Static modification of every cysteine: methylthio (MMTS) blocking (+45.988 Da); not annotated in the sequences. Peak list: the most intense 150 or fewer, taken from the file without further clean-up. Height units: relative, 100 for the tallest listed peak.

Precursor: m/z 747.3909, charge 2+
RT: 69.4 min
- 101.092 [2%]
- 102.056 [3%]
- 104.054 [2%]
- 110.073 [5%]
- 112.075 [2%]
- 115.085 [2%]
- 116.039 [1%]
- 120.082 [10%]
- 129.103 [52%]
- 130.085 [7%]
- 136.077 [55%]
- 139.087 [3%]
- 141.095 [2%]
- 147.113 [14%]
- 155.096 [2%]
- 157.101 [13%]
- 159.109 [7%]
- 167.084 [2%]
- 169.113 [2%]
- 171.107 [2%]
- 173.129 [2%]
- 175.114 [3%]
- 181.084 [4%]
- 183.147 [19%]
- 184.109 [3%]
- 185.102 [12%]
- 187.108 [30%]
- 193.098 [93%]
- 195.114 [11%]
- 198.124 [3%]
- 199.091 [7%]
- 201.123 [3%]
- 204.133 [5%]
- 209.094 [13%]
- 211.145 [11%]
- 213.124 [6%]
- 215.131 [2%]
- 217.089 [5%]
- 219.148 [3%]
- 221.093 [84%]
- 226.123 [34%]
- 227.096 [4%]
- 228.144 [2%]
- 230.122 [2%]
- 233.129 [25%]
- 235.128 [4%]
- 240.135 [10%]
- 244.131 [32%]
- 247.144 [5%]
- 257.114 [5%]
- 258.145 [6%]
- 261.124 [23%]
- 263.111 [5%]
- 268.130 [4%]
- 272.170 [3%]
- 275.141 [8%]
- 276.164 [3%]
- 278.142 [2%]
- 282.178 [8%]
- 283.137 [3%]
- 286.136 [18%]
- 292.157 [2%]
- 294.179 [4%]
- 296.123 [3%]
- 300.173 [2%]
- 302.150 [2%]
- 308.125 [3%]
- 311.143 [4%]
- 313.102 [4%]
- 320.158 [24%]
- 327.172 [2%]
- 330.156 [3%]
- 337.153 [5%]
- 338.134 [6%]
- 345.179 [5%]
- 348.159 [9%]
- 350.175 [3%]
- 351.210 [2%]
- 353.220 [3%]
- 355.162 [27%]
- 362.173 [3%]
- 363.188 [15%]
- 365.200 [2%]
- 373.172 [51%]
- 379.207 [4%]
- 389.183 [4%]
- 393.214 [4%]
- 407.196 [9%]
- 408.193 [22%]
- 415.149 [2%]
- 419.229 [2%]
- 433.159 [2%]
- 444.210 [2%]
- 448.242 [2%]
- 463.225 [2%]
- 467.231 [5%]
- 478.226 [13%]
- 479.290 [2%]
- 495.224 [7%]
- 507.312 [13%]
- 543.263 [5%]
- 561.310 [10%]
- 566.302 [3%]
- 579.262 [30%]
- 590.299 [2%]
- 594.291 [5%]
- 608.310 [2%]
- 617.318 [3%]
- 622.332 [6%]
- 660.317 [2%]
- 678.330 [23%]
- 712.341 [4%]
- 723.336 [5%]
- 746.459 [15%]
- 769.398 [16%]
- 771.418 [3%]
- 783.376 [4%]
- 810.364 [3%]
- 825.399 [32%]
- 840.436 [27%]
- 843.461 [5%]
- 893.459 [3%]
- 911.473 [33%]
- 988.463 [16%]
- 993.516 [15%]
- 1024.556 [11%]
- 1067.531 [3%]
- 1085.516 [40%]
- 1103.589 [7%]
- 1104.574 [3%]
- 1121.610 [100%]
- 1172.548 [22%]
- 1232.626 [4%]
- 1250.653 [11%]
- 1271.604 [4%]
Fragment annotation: y1 (147.113), y2 (204.133), y5 (622.332), y6 (769.398), y7 (840.436), y8 (911.473), y9 (1024.556), y10 (1121.610), y10²⁺ (561.310), y11 (1250.653), b2 (244.131), b3 (373.172), y1-H2O (129.103), y1-NH3 (130.085), y2-NH3 (187.108), y8-H2O (893.459), y10-NH3 (1104.574), y11-NH3²⁺ (617.318), b3-H2O (355.162), a3 (345.179), internal PLAA (353.220), imm. E (102.056), imm. F (120.082)
Peptide: DKEPLAAFDRFGK (prob. 99%)
Mods: none | Formula: C68H104N18O20 | Explained intensity: 31% | Bond coverage: 9 of 12 | Precursor neutral mass: 1492.767 Da

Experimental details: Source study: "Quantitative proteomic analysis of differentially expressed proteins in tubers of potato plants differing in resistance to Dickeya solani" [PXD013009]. The specimen is from Solanum tuberosum. Recorded for this sample: material: tuber tissue. The digest was prepared with trypsin. Measured on Q Exactive.